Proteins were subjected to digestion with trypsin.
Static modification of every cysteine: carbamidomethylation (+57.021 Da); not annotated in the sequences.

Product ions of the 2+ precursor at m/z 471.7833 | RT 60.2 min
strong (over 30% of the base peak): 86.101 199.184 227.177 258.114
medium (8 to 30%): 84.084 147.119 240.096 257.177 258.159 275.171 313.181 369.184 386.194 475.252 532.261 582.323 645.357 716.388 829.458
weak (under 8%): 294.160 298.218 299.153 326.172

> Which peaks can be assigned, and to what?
{"275.171": "y2 +QK", "475.252": "y4 +AE", "645.357": "y6 +LG", "716.388": "y7 +A", "227.177": "b2 +IL", "298.218": "b3 +A"}

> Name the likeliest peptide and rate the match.
ILALGAEQK
Certainty: firm, 99%
Alternative assignments: none

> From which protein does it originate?
Carbamoyltransferase (hypF, A0AB74KNJ7, Helicobacter pylori), residues 414 to 422 (not unique: other genes encoding it, 11).